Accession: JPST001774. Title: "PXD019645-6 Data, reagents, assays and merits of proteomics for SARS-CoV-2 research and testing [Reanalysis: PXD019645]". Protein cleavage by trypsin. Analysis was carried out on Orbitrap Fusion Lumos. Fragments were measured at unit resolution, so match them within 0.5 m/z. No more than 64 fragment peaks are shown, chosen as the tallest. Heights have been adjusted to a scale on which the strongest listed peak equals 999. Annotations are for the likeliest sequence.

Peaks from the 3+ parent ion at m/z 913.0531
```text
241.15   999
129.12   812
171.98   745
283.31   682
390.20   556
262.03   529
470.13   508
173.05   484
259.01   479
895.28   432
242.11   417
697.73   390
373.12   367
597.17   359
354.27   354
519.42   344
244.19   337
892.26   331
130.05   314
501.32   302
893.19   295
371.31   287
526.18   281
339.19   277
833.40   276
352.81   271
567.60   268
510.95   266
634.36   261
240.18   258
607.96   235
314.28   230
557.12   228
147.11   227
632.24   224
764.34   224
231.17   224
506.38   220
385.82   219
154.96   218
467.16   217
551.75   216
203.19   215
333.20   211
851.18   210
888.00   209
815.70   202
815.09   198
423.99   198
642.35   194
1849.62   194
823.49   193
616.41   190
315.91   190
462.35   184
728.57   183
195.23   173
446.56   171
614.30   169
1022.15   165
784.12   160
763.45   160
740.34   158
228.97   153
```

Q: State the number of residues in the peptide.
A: Peptide length = 24 residues.

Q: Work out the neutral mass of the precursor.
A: Subtract 1.00728 from the m/z and multiply the result by 3: 2736.137 Da.

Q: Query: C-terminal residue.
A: Lysine [K].

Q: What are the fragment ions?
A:
147.11 → y1
262.03 → y2
390.20 → y3
634.36 → y5
763.45 → y6
892.26 → y7
446.56 → y7++
697.73 → y11++
171.98 → b2
259.01 → b3
244.19 → b5++
607.96 → b12++
129.12 → y1-H2O
373.12 → y3-NH3
154.96 → b2-NH3
470.13 → b5-NH3
557.12 → b6-NH3 or b11++

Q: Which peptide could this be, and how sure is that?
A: NGSLDSPGKQETEEDEEEEDEKDK - 99%